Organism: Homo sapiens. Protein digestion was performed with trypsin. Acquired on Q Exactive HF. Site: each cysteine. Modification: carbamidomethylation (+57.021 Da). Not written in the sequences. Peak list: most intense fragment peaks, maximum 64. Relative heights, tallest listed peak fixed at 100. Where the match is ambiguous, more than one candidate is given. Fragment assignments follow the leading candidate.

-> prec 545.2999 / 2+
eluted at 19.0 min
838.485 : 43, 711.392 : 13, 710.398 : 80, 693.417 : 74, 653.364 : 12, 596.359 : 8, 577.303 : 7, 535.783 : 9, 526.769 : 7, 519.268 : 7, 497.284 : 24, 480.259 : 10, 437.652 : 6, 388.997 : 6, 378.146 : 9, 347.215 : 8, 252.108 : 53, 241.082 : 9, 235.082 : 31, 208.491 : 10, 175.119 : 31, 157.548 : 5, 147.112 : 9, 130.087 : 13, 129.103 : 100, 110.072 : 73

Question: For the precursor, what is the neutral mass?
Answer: 1088.585 Da. Working: subtract the proton mass 1.00728 from the m/z, then multiply by 2.

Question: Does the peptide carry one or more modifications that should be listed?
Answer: No, nothing to report.

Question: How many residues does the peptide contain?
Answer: Residue count: 10.

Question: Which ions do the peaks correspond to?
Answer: y7 (710.398); imm H (110.072); b2 (252.108); y8 (838.485); y1 (175.119); b2-NH3 (235.082); y4 (497.284); y6 (653.364); y4-NH3 (480.259); y5 (596.359)

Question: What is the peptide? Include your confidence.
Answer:
1) NHKGGVPPQR (prob. 99%)